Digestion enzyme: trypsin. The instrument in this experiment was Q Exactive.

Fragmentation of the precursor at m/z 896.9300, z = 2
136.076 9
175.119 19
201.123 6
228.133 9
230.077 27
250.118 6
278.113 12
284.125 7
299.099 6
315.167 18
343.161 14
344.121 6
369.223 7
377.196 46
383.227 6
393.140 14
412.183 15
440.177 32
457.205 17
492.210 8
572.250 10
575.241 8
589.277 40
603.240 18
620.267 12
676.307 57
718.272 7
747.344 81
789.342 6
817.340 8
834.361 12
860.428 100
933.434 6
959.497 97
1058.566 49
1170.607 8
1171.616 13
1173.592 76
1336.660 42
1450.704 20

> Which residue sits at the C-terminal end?
Arginine [R].

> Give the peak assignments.
y_1 +R (175.119), y_3 +AM (377.196), y_5 +PD (589.277), y_6 +S (676.307), y_7 +A (747.344), y_8 +I (860.428), y_9 +V (959.497), y_10 +V (1058.566), y_11 +D (1173.592), y_12 +Y (1336.660), y_13 +N (1450.704), b_3 +GGD (230.077), b_4 +L (343.161), b_5 +N (457.205), b_6 +Y (620.267), b_8 +DV (834.361), b_9 +V (933.434), y_5-NH3 (572.250), b_5-NH3 (440.177), b_6-NH3 (603.240), b_7-NH3 (718.272), b_8-NH3 (817.340), a_4 (315.167), int. LN (228.133), int. NY-CO (250.118), int. NY (278.113), int. PDA (284.125), int. NYD (393.140), int. NYDV (492.210), imm Y (136.076)

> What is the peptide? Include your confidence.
{"GGDLNYDVVIASPDAMR": "very high"}

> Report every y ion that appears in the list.
y1, y3, y5, y6, y7, y8, y9, y10, y11, y12 and y13.

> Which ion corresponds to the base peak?
The ion y_8 accounts for m/z 860.428: the last 8 residues (IASPDAMR), charge 1+.

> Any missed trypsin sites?
Zero.